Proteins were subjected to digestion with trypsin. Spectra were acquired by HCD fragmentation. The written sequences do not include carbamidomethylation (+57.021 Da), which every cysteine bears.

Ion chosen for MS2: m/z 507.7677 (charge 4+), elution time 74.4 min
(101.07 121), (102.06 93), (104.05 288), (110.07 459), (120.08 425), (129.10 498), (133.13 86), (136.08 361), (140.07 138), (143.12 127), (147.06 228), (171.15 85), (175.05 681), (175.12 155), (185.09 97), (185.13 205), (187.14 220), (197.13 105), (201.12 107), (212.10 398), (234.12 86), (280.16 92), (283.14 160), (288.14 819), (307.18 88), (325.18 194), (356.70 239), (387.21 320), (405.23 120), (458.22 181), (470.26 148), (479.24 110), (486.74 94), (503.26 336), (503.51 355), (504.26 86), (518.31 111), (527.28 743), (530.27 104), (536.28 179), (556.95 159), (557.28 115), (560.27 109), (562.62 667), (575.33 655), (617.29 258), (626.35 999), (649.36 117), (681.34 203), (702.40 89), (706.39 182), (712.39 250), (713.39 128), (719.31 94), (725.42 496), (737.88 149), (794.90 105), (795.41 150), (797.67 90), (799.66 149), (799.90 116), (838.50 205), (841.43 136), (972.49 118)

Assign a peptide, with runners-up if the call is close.
* QTLPNLKNFMEHGLMVR (prob. 0.99)

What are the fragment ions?
a1 = 101.07, imm. E = 102.06, imm. M = 104.05, imm. H = 110.07, imm. F = 120.08, y1 = 175.12, b2-H2O = 212.10, b3-H2O = 325.18, y6²⁺ = 356.70, y3 = 405.23, y8²⁺ = 486.74, prec-H2O⁴⁺ = 503.26, prec-NH3⁴⁺ = 503.51, y4 = 518.31, y13³⁺ = 530.27, b5-H2O = 536.28, y9²⁺ = 560.27, y14³⁺ = 562.62, y5 = 575.33, y10²⁺ = 617.29, b6-H2O = 649.36, y11²⁺ = 681.34, y6 = 712.39, y12²⁺ = 737.88, y13²⁺ = 794.90, y13²⁺ M+1 = 795.41, y7 = 841.43

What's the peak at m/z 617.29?
Identity of m/z 617.29: y10²⁺ - the last 10 residues (NFMEHGLMVR), charge 2+.

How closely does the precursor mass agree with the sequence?
Calculation gives m/z 507.7684, hence an error of -1.4 ppm.

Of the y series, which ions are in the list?
y1, y3, y4, y5, y6, y7, y8, y9, y10, y11, y12, y13 and y14.